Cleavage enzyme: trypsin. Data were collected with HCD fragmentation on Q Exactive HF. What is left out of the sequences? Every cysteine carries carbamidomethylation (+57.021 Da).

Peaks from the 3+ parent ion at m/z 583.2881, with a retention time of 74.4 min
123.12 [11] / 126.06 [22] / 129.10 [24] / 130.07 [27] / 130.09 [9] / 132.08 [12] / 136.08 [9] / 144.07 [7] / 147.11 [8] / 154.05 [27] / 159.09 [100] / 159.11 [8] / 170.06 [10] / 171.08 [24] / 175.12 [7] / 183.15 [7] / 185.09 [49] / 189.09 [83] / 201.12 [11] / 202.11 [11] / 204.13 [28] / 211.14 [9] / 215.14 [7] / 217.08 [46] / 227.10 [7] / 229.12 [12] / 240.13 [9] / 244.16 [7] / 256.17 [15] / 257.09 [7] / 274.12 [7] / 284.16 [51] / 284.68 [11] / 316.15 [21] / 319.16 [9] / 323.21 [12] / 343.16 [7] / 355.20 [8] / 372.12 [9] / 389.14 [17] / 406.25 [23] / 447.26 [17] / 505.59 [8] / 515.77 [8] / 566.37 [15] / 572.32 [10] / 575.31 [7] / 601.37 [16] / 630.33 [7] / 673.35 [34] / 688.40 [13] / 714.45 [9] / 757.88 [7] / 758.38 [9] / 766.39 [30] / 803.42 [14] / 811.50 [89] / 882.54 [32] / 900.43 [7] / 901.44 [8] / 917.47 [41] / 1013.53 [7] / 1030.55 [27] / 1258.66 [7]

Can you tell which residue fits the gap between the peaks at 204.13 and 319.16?
The interval measures 115.03 and matches aspartate (D), residue mass 115.03.

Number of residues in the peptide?
15 residues in total.

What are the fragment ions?
147.11 -> y1; 204.13 -> y2; 319.16 -> y3; 447.26 -> y4; 575.31 -> y5; 688.40 -> y6; 803.42 -> y7; 917.47 -> y8; 1030.55 -> y9; 515.77 -> y9++; 572.32 -> y10++; 1258.66 -> y11; 673.35 -> y12++; 766.39 -> y13++; 217.08 -> b2; 129.10 -> y1-H2O; 130.09 -> y1-NH3; 900.43 -> y8-NH3; 1013.53 -> y9-NH3; 757.88 -> y13-NH3++; 189.09 -> a2; 201.12 -> int(DL-CO); 229.12 -> int(DL); 274.12 -> int(WS); 316.15 -> int(SDL); 343.16 -> int(LND); 389.14 -> int(WSD); 159.09 -> imm W; 758.38 -> y13-NH3++ M+1; 901.44 -> y8-NH3 M+1

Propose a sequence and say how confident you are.
SEWSDLLNDLQKDGK
P(correct): 0.99

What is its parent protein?
ATP-dependent 6-phosphofructokinase, muscle type (Pfkm, P47857), residues 130 to 144.

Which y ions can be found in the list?
y1, y2, y3, y4, y5, y6, y7, y8, y9, y10, y11, y12 and y13.

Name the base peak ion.
m/z 159.09 is assigned as imm W, that is, the immonium ion of tryptophan.

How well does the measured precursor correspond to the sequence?
The expected m/z is 583.2881, making the error 0.0 ppm.